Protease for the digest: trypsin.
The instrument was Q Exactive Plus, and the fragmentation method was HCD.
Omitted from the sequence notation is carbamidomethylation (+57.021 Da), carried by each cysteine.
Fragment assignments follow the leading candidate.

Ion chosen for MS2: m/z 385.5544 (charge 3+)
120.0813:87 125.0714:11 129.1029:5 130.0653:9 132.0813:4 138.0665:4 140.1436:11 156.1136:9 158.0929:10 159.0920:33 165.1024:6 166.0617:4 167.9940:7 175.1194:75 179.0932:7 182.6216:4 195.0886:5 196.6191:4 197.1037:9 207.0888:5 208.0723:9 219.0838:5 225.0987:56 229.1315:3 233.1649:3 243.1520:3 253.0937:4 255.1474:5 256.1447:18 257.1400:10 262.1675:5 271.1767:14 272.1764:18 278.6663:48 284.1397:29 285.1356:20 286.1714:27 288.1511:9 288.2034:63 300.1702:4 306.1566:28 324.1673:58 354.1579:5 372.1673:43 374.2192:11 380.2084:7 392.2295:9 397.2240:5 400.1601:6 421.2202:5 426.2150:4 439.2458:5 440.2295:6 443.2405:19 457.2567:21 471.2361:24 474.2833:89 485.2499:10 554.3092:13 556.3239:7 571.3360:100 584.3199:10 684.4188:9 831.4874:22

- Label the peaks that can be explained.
  120.0813: immonium F, 158.0929: y1-NH3, 159.0920: immonium W, 175.1194: y1, 197.1037: SH-CO internal, 207.0888: SH-H2O internal, 225.0987: SH internal, 229.1315: y3-NH3++, 256.1447: PW-CO internal, 257.1400: HF-CO internal, 271.1767: y2-NH3, 272.1764: WI-CO internal, 284.1397: PW internal, 285.1356: HF internal, 286.1714: y4++, 288.2034: y2, 300.1702: WI internal, 306.1566: b3-H2O, 324.1673: b3, 354.1579: SHF-H2O internal, 372.1673: SHF internal, 397.2240: LPW internal, 443.2405: a4, 457.2567: y3-NH3, 471.2361: b4, 474.2833: y3, 485.2499: SHFL internal, 554.3092: y4-NH3, 556.3239: a5, 571.3360: y4, 584.3199: b5, 684.4188: y5, 831.4874: y6

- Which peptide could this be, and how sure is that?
  VSHFLPWIR 99%

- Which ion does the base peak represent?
  It is y4 at m/z 571.3360: the last 4 residues (PWIR), charge 1+.

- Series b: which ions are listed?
  b3, b4 and b5.